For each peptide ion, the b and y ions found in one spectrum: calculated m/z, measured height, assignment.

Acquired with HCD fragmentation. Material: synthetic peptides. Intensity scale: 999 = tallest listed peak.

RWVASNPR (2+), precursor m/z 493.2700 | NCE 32
(175.119) 663 "y_1"
(272.172) 275 "y_2"
(386.215) 128 "y_3"
(513.293) 171 "b_4"
(544.284) 200 "y_5"
(600.325) 125 "b_5"
(643.352) 420 "y_6"
(714.368) 701 "b_6"
(811.421) 218 "b_7"
(829.432) 999 "y_7"

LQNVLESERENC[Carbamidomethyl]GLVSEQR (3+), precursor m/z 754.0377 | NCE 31
(175.119) 64 "y_1"
(242.150) 358 "b_2"
(303.178) 153 "y_2"
(309.664) 4 "y_5^2"
(356.193) 208 "b_3"
(432.220) 15 "y_3"
(455.261) 72 "b_4"
(519.252) 103 "y_4"
(568.345) 10 "b_5"
(618.321) 82 "y_5"
(674.325) 87 "y_11^2"
(731.405) 22 "y_6"
(738.847) 35 "y_12^2"
(765.354) 4 "b_13^2"
(782.363) 309 "y_13^2"
(788.426) 63 "y_7"
(846.884) 420 "y_14^2"
(903.426) 830 "y_15^2"
(948.457) 29 "y_8"
(952.960) 287 "y_16^2"
(1009.982) 999 "y_17^2"
(1043.497) 5 "b_18^2"
(1062.500) 24 "y_9"
(1074.011) 52 "y_18^2"
(1191.542) 20 "y_10"
(1828.886) 4 "b_16"

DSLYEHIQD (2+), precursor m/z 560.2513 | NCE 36
(134.045) 352 "y_1"
(203.066) 999 "b_2"
(262.103) 311 "y_2"
(316.150) 202 "b_3"
(375.187) 229 "y_3"
(479.214) 37 "b_4"
(512.246) 848 "y_4"
(608.256) 57 "b_5"
(641.289) 367 "y_5"
(745.315) 238 "b_6"
(804.352) 900 "y_6"
(858.399) 60 "b_7"
(917.436) 211 "y_7"

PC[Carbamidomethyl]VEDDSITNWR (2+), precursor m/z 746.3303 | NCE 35
(175.119) 313 "y_1"
(258.091) 999 "b_2"
(357.159) 203 "b_3"
(361.198) 89 "y_2"
(475.241) 68 "y_3"
(486.202) 66 "b_4"
(576.289) 163 "y_4"
(601.229) 60 "b_5"
(689.373) 81 "y_5"
(776.405) 434 "y_6"
(891.432) 326 "y_7"
(1006.459) 305 "y_8"
(1135.501) 487 "y_9"
(1234.570) 522 "y_10"
(1394.600) 217 "y_11"

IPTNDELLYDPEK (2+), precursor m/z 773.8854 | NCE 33
(147.113) 153 "y_1"
(211.144) 104 "b_2"
(276.155) 80 "y_2"
(312.192) 31 "b_3"
(373.208) 999 "y_3"
(426.235) 16 "b_4"
(488.235) 208 "y_4"
(541.262) 36 "b_5"
(618.293) 5 "y_10^2"
(651.298) 197 "y_5"
(668.817) 11 "y_11^2"
(670.304) 153 "b_6"
(717.343) 543 "y_12^2"
(764.383) 188 "y_6"
(783.388) 120 "b_7"
(877.467) 136 "y_7"
(896.472) 33 "b_8"
(1006.509) 92 "y_8"
(1059.536) 9 "b_9"
(1121.536) 98 "y_9"
(1174.563) 78 "b_10"
(1235.579) 193 "y_10"
(1336.627) 238 "y_11"
(1400.658) 5 "b_12"
(1433.679) 74 "y_12"

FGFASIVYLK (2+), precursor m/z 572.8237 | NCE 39
(147.113) 976 "y_1"
(205.097) 999 "b_2"
(260.197) 894 "y_2"
(352.166) 245 "b_3"
(423.203) 98 "b_4"
(423.260) 959 "y_3"
(522.329) 475 "y_4"
(635.413) 157 "y_5"
(722.445) 631 "y_6"
(793.482) 618 "y_7"
(940.550) 163 "y_8"
(997.572) 287 "y_9"

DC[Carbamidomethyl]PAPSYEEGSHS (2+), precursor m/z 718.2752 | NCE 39
(106.050) 7 "y_1"
(243.109) 471 "y_2"
(276.065) 999 "b_2"
(330.141) 244 "y_3"
(373.118) 166 "b_3"
(387.162) 338 "y_4"
(444.155) 74 "b_4"
(496.701) 244 "y_9^2"
(516.205) 258 "y_5"
(532.220) 21 "y_10^2"
(628.240) 18 "b_6"
(645.247) 207 "y_6"
(791.303) 19 "b_7"
(808.311) 210 "y_7"
(895.343) 292 "y_8"
(992.396) 502 "y_9"
(1063.433) 68 "y_10"
(1160.485) 123 "y_11"

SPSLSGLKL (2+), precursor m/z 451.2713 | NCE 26
(132.102) 95 "y_1"
(185.092) 430 "b_2"
(260.197) 200 "y_2"
(272.124) 118 "b_3"
(315.713) 4 "y_6^2"
(359.229) 18 "y_7^2"
(373.281) 19 "y_3"
(385.208) 68 "b_4"
(385.724) 42 "b_8^2"
(407.755) 999 "y_8^2"
(430.302) 104 "y_4"
(472.240) 38 "b_5"
(517.334) 487 "y_5"
(529.262) 34 "b_6"
(630.419) 185 "y_6"
(642.346) 107 "b_7"
(717.451) 673 "y_7"
(770.441) 42 "b_8"
(814.503) 57 "y_8"

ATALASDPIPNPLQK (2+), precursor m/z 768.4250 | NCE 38
(147.113) 402 "y_1"
(173.092) 204 "b_2"
(244.129) 265 "b_3"
(275.171) 147 "y_2"
(357.213) 272 "b_4"
(428.250) 141 "b_5"
(485.308) 411 "y_4"
(599.351) 94 "y_5"
(696.404) 999 "y_6"
(906.541) 527 "y_8"
(1021.568) 118 "y_9"
(1108.600) 258 "y_10"
(1179.637) 172 "y_11"

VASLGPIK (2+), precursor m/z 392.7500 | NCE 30
(147.113) 87 "y_1"
(171.113) 329 "b_2"
(258.145) 51 "b_3"
(260.197) 10 "y_2"
(307.697) 7 "y_6^2"
(357.250) 148 "y_3"
(414.271) 364 "y_4"
(527.355) 133 "y_5"
(614.387) 999 "y_6"
(685.424) 759 "y_7"

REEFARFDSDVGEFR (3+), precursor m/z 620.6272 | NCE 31
(175.119) 210 "y_1"
(286.151) 34 "b_2"
(304.164) 8 "y_5^2"
(322.187) 999 "y_2"
(395.204) 147 "b_6^2"
(415.194) 107 "b_3"
(451.230) 15 "y_3"
(468.738) 18 "b_7^2"
(508.251) 145 "y_4"
(526.251) 768 "b_8^2"
(562.262) 67 "b_4"
(569.767) 31 "b_9^2"
(607.320) 475 "y_5"
(614.291) 14 "y_10^2"
(627.281) 757 "b_10^2"
(633.299) 59 "b_5"
(649.810) 15 "y_11^2"
(676.815) 56 "b_11^2"
(705.326) 105 "b_12^2"
(722.347) 46 "y_6"
(723.344) 77 "y_12^2"
(769.847) 731 "b_13^2"
(787.865) 54 "y_13^2"
(809.379) 208 "y_7"
(843.381) 79 "b_14^2"
(852.387) 102 "y_14^2"
(924.406) 37 "y_8"
(1071.474) 40 "y_9"

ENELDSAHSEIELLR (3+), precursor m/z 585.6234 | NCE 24
(175.119) 14 "y_1"
(201.147) 2 "y_3^2"
(244.093) 48 "b_2"
(265.668) 3 "y_4^2"
(288.203) 12 "y_2"
(322.211) 17 "y_5^2"
(373.135) 32 "b_3"
(401.287) 32 "y_3"
(430.248) 2 "y_7^2"
(448.691) 2 "b_8^2"
(486.219) 4 "b_4"
(492.207) 2 "b_9^2"
(498.777) 73 "y_8^2"
(530.330) 72 "y_4"
(534.296) 74 "y_9^2"
(556.728) 2 "b_10^2"
(577.812) 353 "y_10^2"
(601.246) 4 "b_5"
(635.325) 999 "y_11^2"
(643.414) 41 "y_5"
(677.792) 1 "b_12^2"
(691.867) 438 "y_12^2"
(756.389) 246 "y_13^2"
(772.456) 16 "y_6"
(813.410) 32 "y_14^2"
(859.488) 44 "y_7"
(996.547) 8 "y_8"
(1067.584) 1 "y_9"
(1154.616) 1 "y_10"
(1269.643) 1 "y_11"

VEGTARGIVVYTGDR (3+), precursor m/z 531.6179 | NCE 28
(175.119) 54 "y_1"
(229.118) 154 "b_2"
(286.140) 9 "b_3"
(306.143) 24 "y_5^2"
(336.177) 4 "b_7^2"
(347.167) 50 "y_3"
(355.677) 9 "y_6^2"
(392.719) 29 "b_8^2"
(442.253) 33 "b_9^2"
(448.215) 116 "y_4"
(491.788) 4 "b_10^2"
(568.315) 5 "y_10^2"
(603.833) 31 "y_11^2"
(611.278) 194 "y_5"
(654.357) 29 "y_12^2"
(671.347) 12 "b_7"
(682.868) 999 "y_13^2"
(710.347) 101 "y_6"
(747.389) 429 "y_14^2"
(784.431) 64 "b_8"
(809.415) 29 "y_7"
(883.500) 97 "b_9"
(979.521) 6 "y_9"
(982.568) 35 "b_10"